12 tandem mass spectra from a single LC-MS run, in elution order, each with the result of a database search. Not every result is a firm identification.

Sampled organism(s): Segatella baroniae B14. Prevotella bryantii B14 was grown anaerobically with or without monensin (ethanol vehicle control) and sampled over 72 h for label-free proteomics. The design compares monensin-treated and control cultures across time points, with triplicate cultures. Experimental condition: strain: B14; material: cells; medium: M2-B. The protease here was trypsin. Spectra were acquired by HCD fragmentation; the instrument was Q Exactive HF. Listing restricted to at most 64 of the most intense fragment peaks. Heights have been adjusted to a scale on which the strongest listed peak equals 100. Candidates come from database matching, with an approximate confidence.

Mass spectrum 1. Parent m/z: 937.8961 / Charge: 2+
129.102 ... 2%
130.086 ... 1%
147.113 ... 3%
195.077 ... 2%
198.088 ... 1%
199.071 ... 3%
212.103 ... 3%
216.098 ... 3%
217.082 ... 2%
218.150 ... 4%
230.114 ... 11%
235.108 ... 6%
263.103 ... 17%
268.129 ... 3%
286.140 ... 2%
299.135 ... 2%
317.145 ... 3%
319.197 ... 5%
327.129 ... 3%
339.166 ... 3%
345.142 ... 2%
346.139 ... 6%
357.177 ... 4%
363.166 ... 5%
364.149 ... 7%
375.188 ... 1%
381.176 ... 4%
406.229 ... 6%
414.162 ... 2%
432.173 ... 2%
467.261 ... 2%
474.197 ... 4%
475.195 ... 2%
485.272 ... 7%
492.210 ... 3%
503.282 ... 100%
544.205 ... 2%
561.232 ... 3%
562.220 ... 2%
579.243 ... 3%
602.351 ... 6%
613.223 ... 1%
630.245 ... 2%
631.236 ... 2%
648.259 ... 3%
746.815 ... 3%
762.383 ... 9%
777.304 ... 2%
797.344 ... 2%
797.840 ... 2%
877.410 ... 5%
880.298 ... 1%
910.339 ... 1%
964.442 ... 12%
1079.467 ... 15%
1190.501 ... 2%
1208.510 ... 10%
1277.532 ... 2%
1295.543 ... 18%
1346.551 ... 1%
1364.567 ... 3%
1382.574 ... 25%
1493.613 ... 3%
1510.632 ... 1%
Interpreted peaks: 147.113 is y1; 218.150 is y2; 319.197 is y3; 406.229 is y4; 503.282 is y5; 602.351 is y6; 762.383 is y7; 877.410 is y8; 964.442 is y9; 1079.467 is y10; 1208.510 is y11; 1295.543 is y12; 1382.574 is y13; 1510.632 is y14; 263.103 is b2; 364.149 is b3; 492.210 is b4; 579.243 is b5; 910.339 is b8; 129.102 is y1-18; 130.086 is y1-17; 485.272 is y5-18; 1190.501 is y11-18; 1277.532 is y12-18; 1364.567 is y13-18; 1493.613 is y14-17; 746.815 is y14-18^2+; 797.344 is y15-18^2+; 346.139 is b3-18; 474.197 is b4-18; 561.232 is b5-18; 562.220 is b5-17; 648.259 is b6-18; 777.304 is b7-18; 235.108 is a2; 198.088 is internal-QS-18; 199.071 is internal-DT-18; 212.103 is internal-TQ-18; 216.098 is internal-QS; 217.082 is internal-DT; 230.114 is internal-TQ; 268.129 is internal-PST-18; 286.140 is internal-PST; 299.135 is internal-TQS-18; 317.145 is internal-TQS; 327.129 is internal-DTQ-18; 345.142 is internal-DTQ; 357.177 is internal-PSTA; 432.173 is internal-DTQS; 797.840 is y15-18^2+ 13C
Likeliest peptide: FDTQSSEDSDC[Carbamidomethyl]VPSTAK with an M+1 precursor (0.99)

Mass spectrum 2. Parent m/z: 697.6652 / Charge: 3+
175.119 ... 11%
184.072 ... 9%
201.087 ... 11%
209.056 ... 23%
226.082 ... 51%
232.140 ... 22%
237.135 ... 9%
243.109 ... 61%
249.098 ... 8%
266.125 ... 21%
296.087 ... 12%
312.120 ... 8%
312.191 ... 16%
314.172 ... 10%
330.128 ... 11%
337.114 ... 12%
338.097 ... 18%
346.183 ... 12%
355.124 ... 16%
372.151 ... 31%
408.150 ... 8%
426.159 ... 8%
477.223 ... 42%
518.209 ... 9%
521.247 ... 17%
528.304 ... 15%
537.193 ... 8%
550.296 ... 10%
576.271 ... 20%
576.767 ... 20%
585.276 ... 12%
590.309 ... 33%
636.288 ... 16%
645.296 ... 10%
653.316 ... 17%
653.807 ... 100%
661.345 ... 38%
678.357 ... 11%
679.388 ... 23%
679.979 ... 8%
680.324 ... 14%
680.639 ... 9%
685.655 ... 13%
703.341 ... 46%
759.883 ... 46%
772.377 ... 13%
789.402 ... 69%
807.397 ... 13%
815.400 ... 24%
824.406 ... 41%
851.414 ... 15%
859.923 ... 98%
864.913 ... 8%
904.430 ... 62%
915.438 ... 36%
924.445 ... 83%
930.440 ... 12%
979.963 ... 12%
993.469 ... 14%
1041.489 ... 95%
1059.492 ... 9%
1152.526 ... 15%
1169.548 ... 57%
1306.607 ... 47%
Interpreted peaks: 175.119 is y1; 232.140 is y2; 346.183 is y3; 477.223 is y4; 590.309 is y5; 661.345 is y6; 789.402 is y7; 904.430 is y8; 1041.489 is y9; 521.247 is y9^2+; 1169.548 is y10; 585.276 is y10^2+; 1306.607 is y11; 653.807 is y11^2+; 703.341 is y12^2+; 759.883 is y13^2+; 824.406 is y14^2+; 859.923 is y15^2+; 924.445 is y16^2+; 243.109 is b2; 372.151 is b3; 772.377 is y7-17; 1152.526 is y10-17; 576.271 is y10-18^2+; 576.767 is y10-17^2+; 645.296 is y11-17^2+; 815.400 is y14-18^2+; 851.414 is y15-17^2+; 915.438 is y16-18^2+; 979.963 is y17-17^2+; 226.082 is b2-17; 355.124 is b3-17; 426.159 is b4-17; 201.087 is internal-EA; 237.135 is internal-VH; 266.125 is internal-HQ; 312.120 is internal-EAE-18; 314.172 is internal-AEL; 330.128 is internal-EAE; 518.209 is internal-HQHD
Likeliest peptide: NQEAELVHQHDQAIMNGR with an M+1 precursor (0.99)

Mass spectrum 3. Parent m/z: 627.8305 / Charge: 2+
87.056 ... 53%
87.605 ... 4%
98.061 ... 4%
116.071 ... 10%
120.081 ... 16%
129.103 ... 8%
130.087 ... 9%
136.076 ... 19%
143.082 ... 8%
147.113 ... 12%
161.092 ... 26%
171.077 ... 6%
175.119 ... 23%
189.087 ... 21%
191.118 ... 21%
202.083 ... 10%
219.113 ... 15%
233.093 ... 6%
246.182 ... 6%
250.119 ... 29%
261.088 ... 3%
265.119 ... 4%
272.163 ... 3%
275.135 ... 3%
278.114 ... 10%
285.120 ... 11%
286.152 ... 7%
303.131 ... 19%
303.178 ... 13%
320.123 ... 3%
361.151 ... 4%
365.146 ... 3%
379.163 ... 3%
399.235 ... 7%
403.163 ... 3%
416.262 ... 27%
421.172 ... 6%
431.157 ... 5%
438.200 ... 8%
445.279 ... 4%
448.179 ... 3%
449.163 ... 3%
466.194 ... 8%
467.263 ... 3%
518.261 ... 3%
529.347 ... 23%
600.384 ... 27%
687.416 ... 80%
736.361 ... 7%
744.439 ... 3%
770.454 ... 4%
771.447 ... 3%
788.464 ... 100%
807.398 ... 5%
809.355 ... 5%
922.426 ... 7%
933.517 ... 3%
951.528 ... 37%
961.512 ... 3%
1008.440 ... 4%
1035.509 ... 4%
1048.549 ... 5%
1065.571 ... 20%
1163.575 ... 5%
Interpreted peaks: 175.119 is y1; 303.178 is y2; 416.262 is y3; 529.347 is y4; 600.384 is y5; 687.416 is y6; 788.464 is y7; 951.528 is y8; 1065.571 is y9; 189.087 is b2; 303.131 is b3; 466.194 is b4; 286.152 is y2-17; 399.235 is y3-17; 770.454 is y7-18; 933.517 is y8-18; 467.263 is y8-18^2+; 1048.549 is y9-17; 171.077 is b2-18; 285.120 is b3-18; 448.179 is b4-18; 449.163 is b4-17; 161.092 is a2; 275.135 is a3; 438.200 is a4; 202.083 is internal-SN; 250.119 is internal-NY-28; 265.119 is internal-YT; 272.163 is internal-SAI; 278.114 is internal-NY; 361.151 is internal-NYT-18; 365.146 is internal-SNY; 379.163 is internal-NYT; 87.056 is immonium N; 136.076 is immonium Y
Likeliest peptide: TSNYTSAILQR with an M+1 precursor (0.99)

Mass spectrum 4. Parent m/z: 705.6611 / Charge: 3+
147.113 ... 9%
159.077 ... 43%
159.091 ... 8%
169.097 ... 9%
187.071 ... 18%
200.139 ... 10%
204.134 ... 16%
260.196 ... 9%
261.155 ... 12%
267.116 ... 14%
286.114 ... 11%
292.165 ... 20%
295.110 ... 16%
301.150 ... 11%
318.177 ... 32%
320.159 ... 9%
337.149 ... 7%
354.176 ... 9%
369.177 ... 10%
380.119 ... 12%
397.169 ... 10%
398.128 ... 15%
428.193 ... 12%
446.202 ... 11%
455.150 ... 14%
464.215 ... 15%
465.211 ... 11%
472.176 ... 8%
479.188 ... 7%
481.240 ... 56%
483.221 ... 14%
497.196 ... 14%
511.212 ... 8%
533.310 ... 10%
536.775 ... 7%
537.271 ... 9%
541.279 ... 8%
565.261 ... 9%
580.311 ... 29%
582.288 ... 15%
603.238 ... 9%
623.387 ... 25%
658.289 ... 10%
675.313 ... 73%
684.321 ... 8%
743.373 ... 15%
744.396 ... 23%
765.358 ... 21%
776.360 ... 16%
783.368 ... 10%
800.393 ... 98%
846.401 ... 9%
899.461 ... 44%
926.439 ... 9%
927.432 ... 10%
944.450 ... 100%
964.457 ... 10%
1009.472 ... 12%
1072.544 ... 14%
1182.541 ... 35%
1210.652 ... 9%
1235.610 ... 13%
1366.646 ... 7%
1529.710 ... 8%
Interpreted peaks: 147.113 is y1; 261.155 is y2; 675.313 is y6; 776.360 is y7; 944.450 is y9; 1072.544 is y10; 536.775 is y10^2+; 1235.610 is y11; 1366.646 is y12; 1529.710 is y13; 765.358 is y13^2+; 964.457 is y17^2+; 187.071 is b2; 472.176 is b5; 658.289 is y6-17; 926.439 is y9-18; 464.215 is y9-17^2+; 455.150 is b5-17; 159.077 is a2; 286.114 is internal-GNN
Likeliest peptide: DAGNNIYMYKPATPGMENK with an M+1 precursor (0.99)

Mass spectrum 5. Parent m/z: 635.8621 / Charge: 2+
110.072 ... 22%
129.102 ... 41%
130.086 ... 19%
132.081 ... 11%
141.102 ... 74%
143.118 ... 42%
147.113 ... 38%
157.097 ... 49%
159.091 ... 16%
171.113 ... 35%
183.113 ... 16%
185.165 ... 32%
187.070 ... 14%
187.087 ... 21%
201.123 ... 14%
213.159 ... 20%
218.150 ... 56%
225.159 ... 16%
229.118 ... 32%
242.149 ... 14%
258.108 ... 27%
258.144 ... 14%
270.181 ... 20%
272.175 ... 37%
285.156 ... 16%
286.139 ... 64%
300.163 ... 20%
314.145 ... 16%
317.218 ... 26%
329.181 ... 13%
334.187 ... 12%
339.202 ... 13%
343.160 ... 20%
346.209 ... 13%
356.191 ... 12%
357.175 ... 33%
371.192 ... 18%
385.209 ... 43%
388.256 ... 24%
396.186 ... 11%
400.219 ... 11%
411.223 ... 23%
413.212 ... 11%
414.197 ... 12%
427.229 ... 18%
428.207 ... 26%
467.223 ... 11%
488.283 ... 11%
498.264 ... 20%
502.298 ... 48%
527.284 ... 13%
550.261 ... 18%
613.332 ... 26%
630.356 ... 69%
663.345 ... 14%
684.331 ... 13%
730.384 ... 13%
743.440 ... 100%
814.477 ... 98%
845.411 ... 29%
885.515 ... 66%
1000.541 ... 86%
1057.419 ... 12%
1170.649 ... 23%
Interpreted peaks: 147.113 is y1; 218.150 is y2; 317.218 is y3; 388.256 is y4; 502.298 is y5; 630.356 is y6; 743.440 is y7; 814.477 is y8; 885.515 is y9; 1000.541 is y10; 1170.649 is y12; 157.097 is b2; 270.181 is b3; 385.209 is b4; 527.284 is b6; 130.086 is y1-17; 201.123 is y2-17; 613.332 is y6-17; 129.102 is a2; 143.118 is internal-GL-28; 171.113 is internal-GL; 187.070 is internal-DA; 229.118 is internal-LD; 242.149 is internal-LQ; 258.108 is internal-DAA; 285.156 is internal-NAV; 286.139 is internal-GLD; 314.145 is internal-QNA; 356.191 is internal-LQN; 357.175 is internal-GLDA; 371.192 is internal-LDAA; 413.212 is internal-QNAV; 427.229 is internal-ALQN
Likeliest peptide: VGLDAALQNAVAK with an M+1 precursor (0.99)

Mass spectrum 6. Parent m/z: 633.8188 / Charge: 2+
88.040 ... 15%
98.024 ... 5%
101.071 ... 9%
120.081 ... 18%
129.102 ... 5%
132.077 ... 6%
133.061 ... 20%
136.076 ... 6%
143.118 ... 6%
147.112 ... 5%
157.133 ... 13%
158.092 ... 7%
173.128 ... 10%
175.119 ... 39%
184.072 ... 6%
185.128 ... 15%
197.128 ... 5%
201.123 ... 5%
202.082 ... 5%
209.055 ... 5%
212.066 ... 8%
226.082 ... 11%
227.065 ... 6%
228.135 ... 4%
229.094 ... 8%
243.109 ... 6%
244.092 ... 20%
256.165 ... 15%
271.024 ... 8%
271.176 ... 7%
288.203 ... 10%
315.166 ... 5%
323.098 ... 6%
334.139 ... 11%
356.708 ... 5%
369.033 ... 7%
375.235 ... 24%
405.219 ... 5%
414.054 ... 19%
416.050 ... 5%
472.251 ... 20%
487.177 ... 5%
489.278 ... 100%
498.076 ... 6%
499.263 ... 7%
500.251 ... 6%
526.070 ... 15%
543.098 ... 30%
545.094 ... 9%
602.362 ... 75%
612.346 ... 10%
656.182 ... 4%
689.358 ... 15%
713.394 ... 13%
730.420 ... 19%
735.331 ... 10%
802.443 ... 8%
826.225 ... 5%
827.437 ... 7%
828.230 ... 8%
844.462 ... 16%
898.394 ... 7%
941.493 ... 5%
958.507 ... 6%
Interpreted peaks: 147.112 is y1; 735.331 is y7; 898.394 is y8; 185.128 is b2; 256.165 is b3; 129.102 is y1-18; 157.133 is a2; 88.040 is immonium D; 120.081 is immonium F; 136.076 is immonium Y
Likeliest peptide: ALALYGPDFDGK (0.70) or another sequence or form (0.30)

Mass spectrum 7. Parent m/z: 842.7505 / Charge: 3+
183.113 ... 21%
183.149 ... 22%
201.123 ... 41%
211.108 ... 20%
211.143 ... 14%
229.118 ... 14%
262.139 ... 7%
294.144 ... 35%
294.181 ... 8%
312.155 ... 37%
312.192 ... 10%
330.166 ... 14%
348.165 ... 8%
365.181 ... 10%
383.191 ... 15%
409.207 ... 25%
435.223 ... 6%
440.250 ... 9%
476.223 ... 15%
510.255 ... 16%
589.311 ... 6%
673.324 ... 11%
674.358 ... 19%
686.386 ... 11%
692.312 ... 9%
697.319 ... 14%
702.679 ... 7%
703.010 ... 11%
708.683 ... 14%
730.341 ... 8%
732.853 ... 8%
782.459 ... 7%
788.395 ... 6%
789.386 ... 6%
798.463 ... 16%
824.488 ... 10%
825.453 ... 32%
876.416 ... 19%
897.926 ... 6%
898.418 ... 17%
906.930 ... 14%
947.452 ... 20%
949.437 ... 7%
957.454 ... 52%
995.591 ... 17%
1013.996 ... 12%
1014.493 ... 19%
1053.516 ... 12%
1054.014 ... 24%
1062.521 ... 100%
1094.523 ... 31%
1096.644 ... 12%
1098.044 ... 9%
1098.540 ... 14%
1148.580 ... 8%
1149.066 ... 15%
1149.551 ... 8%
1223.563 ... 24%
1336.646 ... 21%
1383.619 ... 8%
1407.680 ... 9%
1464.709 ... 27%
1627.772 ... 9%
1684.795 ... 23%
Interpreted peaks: 674.358 is y5; 789.386 is y6; 876.416 is y7; 947.452 is y8; 1094.523 is y9; 1223.563 is y10; 1336.646 is y11; 1407.680 is y12; 1464.709 is y13; 732.853 is y13^2+; 1627.772 is y14; 1684.795 is y15; 906.930 is y16^2+; 957.454 is y17^2+; 1013.996 is y18^2+; 1062.521 is y19^2+; 1098.044 is y20^2+; 229.118 is b2; 330.166 is b3; 897.926 is y16-18^2+; 898.418 is y16-17^2+; 1053.516 is y19-18^2+; 1054.014 is y19-17^2+; 211.108 is b2-18; 312.155 is b3-18; 383.191 is b4-18; 201.123 is a2; 183.149 is internal-PL-28; 211.143 is internal-PL; 294.181 is internal-PLT-18; 312.192 is internal-PLT; 440.250 is internal-PLTQ; 1014.493 is y18^2+ 13C; 1098.540 is y20^2+ 13C
Likeliest peptide: EVTAPLTQGYGALEFASDRDQQK with an M+2 precursor (0.99)

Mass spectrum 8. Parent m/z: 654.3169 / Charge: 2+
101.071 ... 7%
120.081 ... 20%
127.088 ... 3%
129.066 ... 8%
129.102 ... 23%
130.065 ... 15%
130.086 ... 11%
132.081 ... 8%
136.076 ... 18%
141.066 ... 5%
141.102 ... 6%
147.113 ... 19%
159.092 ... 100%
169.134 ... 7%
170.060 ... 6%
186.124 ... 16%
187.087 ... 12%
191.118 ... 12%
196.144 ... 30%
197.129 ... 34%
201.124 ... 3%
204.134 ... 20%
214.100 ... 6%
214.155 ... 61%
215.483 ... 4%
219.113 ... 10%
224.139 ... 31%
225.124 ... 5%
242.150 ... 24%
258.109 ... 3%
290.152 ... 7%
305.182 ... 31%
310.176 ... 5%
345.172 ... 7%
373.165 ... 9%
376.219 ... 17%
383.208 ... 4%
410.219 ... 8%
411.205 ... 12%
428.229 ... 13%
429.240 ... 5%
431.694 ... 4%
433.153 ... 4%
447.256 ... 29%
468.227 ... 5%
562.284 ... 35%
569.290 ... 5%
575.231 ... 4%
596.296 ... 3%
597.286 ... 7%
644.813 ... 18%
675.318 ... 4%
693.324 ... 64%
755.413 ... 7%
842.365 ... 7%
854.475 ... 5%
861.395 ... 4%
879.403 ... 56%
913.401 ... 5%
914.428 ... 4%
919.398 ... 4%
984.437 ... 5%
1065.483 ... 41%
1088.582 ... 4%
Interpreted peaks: 147.113 is y1; 204.134 is y2; 305.182 is y3; 376.219 is y4; 447.256 is y5; 562.284 is y6; 693.324 is y7; 879.403 is y8; 1065.483 is y9; 242.150 is b2; 428.229 is b3; 129.102 is y1-18; 130.086 is y1-17; 186.124 is y2-18; 675.318 is y7-18; 861.395 is y8-18; 431.694 is y8-17^2+; 224.139 is b2-18; 225.124 is b2-17; 410.219 is b3-18; 411.205 is b3-17; 596.296 is b4-18; 597.286 is b4-17; 842.365 is b6-18; 913.401 is b7-18; 984.437 is b8-18; 101.071 is a1; 214.155 is a2; 644.813 is prec-18^2+; 258.109 is internal-DAA; 345.172 is internal-WW-28; 373.165 is internal-WW; 433.153 is internal-WMD; 159.092 is immonium W
Likeliest peptide: QLWWMDAATGK with an M+1 precursor (0.99)

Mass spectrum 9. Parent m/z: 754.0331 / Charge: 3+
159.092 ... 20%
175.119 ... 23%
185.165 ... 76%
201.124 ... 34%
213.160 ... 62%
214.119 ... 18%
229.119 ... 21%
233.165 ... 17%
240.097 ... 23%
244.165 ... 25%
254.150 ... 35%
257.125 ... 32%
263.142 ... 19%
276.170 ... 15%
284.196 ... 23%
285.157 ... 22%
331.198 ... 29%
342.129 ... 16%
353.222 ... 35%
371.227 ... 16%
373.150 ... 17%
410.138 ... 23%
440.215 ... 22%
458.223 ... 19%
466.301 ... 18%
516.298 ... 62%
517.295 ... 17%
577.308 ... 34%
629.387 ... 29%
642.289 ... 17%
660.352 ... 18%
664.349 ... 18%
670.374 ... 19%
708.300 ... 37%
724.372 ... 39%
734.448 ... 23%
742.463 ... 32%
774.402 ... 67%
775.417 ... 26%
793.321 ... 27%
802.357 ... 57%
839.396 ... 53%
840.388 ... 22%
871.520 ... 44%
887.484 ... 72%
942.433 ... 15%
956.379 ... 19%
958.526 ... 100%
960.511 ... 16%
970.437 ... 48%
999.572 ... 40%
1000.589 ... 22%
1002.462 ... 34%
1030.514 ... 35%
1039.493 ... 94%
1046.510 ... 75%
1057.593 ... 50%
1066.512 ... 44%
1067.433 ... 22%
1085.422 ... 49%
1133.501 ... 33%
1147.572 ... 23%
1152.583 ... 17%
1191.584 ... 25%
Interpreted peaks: 263.142 is y2; 577.308 is y5; 724.372 is y6; 839.396 is y7; 970.437 is y8; 1133.501 is y9; 213.160 is b2; 284.196 is b3; 371.227 is b4; 670.374 is b7; 353.222 is b4-18; 466.301 is b5-18; 185.165 is a2; 410.138 is internal-YMD
Likeliest peptide: VLASIADAQQQYMDFKGEMI with an M+2 precursor (0.95)

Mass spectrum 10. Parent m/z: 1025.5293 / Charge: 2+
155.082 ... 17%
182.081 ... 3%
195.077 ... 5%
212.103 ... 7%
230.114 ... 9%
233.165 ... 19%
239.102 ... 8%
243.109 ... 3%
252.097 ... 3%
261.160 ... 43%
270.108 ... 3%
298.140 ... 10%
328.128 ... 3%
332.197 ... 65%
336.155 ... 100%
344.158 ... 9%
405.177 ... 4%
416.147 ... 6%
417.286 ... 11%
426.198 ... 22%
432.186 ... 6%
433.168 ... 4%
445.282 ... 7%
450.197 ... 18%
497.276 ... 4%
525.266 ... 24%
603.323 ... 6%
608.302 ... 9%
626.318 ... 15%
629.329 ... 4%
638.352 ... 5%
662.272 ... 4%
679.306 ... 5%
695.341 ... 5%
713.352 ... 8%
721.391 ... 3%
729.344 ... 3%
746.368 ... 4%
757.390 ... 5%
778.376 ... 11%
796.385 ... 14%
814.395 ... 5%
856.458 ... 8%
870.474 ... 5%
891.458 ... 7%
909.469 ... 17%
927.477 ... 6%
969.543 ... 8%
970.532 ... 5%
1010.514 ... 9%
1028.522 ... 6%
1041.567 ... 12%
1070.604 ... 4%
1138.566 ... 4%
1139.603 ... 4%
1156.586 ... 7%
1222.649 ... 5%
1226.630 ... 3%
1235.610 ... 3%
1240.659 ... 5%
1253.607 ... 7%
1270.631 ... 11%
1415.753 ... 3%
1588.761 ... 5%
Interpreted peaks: 182.081 is y1; 239.102 is y2; 336.155 is y3; 450.197 is y4; 679.306 is y6; 261.160 is b2; 332.197 is b3; 445.282 is b4; 870.474 is b8; 969.543 is b9; 432.186 is y4-18; 433.168 is y4-17; 662.272 is y6-17; 1588.761 is y15-17; 1139.603 is b11-18; 1240.659 is b12-18; 233.165 is a2; 417.286 is a4; 155.082 is internal-PG; 212.103 is internal-NP; 230.114 is internal-TQ; 243.109 is internal-QN; 298.140 is internal-PAE; 344.158 is internal-TQN; 426.198 is internal-PAEQ; 525.266 is internal-PAEQV; 626.318 is internal-PAEQVT
Likeliest peptide: IFAIPAEQVTSTITQNPGY (0.99)

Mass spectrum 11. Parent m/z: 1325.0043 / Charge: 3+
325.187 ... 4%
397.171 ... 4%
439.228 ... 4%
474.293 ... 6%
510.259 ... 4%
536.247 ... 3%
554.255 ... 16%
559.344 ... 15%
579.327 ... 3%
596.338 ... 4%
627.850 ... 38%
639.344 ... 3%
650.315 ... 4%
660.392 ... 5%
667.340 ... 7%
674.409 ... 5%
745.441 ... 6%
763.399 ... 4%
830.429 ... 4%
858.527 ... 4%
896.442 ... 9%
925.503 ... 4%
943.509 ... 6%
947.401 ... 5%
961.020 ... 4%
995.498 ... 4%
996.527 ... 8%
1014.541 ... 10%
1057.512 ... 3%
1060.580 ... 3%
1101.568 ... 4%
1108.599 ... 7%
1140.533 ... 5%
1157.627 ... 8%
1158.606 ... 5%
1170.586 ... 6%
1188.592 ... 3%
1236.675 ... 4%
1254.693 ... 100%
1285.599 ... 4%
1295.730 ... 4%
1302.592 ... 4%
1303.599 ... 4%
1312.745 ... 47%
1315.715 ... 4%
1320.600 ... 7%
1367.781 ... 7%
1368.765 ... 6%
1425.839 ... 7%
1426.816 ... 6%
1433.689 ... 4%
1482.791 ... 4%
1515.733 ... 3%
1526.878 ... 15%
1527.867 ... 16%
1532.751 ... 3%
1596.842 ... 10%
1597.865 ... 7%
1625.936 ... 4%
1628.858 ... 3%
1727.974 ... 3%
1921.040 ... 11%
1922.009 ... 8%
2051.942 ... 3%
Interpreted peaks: 474.293 is y4; 674.409 is y6; 745.441 is y7; 858.527 is y8; 1060.580 is y10; 1157.627 is y11; 579.327 is y11^2+; 1254.693 is y12; 627.850 is y12^2+; 1367.781 is y13; 1482.791 is y14; 1596.842 is y15; 1921.040 is y18; 961.020 is y18^2+; 996.527 is y19^2+; 947.401 is b10; 1320.600 is b13; 1433.689 is b14; 1532.751 is b15; 2051.942 is b20; 1236.675 is y12-18; 1140.533 is b12-17; 1302.592 is b13-18; 1303.599 is b13-17; 1515.733 is b15-17; 325.187 is internal-PNI; 397.171 is internal-PPSD; 439.228 is internal-PNIN; 554.255 is internal-PNIND; 667.340 is internal-PNINDI
Likeliest peptide: GTGSVTQSNDPLYIVDGFEAPNINDIPPSDIASIDVLK with an M+1 precursor (0.85) or another sequence or form (0.15)

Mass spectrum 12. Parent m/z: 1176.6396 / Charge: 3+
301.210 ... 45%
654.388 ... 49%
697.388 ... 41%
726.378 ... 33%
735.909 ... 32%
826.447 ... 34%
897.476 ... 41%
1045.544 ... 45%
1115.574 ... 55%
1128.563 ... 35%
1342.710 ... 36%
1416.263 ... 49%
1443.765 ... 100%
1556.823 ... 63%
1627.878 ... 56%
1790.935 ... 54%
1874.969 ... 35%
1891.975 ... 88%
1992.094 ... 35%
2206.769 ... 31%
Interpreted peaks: 654.388 is y6; 826.447 is y8; 897.476 is y9; 1115.574 is y11; 1342.710 is y13; 1443.765 is y14; 1556.823 is y15; 1627.878 is y16; 1790.935 is y17; 1891.975 is y18; 697.388 is b8; 1874.969 is y18-17
Likeliest peptide: VAALEGGVGALAVASGAAAVTYAITNLAFAGDHVVATK with an M+1 precursor (0.90)